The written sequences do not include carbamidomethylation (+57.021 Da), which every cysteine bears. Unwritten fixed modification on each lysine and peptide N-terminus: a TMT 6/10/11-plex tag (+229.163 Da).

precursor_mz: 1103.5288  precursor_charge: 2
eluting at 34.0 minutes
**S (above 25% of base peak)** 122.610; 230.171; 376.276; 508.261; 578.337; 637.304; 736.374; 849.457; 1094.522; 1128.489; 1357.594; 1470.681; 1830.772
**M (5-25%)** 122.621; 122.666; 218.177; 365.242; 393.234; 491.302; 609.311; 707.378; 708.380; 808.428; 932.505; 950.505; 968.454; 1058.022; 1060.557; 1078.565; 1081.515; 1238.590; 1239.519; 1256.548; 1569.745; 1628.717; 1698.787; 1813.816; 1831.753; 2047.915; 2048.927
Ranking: {"YN[Deamidated]EVLTQCCTESDK": "secure"}
Monoisotopic mass: 2205.0335 Da
Error: +4.3 ppm
Share of listed intensity explained: 87%
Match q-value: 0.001
Species: Rattus norvegicus
Neutral mass: 2205.043 Da
Stretches of unproven order: none
What each peak is:
376.276  y1
491.302  y2
578.337  y3
707.378  y4
808.428  y5
968.454  y6
1128.489  y7
1256.548  y8
1357.594  y9
1470.681  y10
1569.745  y11
1698.787  y12
1813.816  y13
393.234  b1
508.261  b2
637.304  b3
736.374  b4
849.457  b5
950.505  b6
1078.565  b7
1238.590  b8
1628.717  b11
1830.772  b13
1239.519  y8-NH3
1060.557  b7-H2O
365.242  a1
609.311  a3
708.380  a4
1094.522  precursor-H2O++
230.171  cleaved tag

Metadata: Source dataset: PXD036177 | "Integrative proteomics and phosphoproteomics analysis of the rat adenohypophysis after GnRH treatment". The sample analysed here came from Rattus norvegicus. Experimental condition: material: adenohypophysis; multiplexed conditions: negative control and GnRH (gonadorelin) treated. The digesting enzyme was trypsin. For these measurements the instrument was Q Exactive HF and fragmentation was done by HCD.